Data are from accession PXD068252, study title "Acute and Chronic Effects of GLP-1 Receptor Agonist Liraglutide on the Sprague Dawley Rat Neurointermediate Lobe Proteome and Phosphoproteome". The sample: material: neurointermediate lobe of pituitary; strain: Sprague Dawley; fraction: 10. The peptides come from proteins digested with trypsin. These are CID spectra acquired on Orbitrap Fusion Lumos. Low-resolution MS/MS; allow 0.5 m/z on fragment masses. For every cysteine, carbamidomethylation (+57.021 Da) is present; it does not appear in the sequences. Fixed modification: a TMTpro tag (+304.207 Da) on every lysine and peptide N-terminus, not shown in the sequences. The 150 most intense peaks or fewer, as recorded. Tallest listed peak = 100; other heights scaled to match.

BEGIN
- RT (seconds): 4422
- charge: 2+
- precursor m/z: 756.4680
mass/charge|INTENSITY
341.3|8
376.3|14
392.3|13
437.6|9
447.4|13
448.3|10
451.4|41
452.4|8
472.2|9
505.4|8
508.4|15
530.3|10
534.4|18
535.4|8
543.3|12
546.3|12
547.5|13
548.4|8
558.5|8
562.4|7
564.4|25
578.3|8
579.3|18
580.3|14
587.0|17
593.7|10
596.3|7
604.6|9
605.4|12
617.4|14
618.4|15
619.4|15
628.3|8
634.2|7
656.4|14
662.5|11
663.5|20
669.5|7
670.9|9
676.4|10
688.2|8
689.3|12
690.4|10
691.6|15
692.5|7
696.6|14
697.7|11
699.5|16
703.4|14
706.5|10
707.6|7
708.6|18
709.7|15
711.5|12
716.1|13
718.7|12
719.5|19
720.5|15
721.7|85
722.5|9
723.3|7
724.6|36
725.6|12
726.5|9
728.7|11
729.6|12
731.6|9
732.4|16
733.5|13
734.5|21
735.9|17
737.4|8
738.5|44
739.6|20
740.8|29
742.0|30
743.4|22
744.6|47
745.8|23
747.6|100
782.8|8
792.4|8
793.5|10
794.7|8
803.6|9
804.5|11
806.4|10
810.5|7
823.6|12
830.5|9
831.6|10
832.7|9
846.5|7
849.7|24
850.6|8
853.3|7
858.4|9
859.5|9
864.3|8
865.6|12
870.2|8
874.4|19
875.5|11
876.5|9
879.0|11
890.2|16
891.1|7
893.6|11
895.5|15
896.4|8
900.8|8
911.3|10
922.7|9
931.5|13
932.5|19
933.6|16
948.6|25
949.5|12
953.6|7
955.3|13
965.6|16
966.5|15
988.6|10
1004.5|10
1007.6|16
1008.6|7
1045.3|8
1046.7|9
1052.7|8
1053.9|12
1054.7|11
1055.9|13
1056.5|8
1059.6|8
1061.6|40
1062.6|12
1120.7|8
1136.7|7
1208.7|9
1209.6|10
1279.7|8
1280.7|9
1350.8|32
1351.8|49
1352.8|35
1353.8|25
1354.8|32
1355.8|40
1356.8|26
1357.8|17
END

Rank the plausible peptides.
* SINTEVLK (very high, 99%)

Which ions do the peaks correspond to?
ion	m/z
y1+ +K	451.4
y2+ +L	564.4
y3+ +V	663.5
y4+ +E	792.4
y5+ +T	893.6
y6+ +N	1007.6
y7+ +I	1120.7
b1+ +S	392.3
b2+ +I	505.4
b3+ +N	619.4
b6+ +TEV	948.6
b7+ +L	1061.6
b4-NH3+	703.4
b6-NH3+	931.5
prec-H2O++	747.6
y1+ iso1	452.4
b6+ iso1	949.5
y6+ iso1	1008.6
b7+ iso1	1062.6

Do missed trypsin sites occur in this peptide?
No site was missed.

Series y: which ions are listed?
y1, y2, y3, y4, y5, y6 and y7.

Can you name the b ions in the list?
b1, b2, b3, b6 and b7.

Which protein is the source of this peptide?
Senataxin (Setx, A0A8I5ZYQ6), residues 2028 to 2035 (shared; other genes: 1).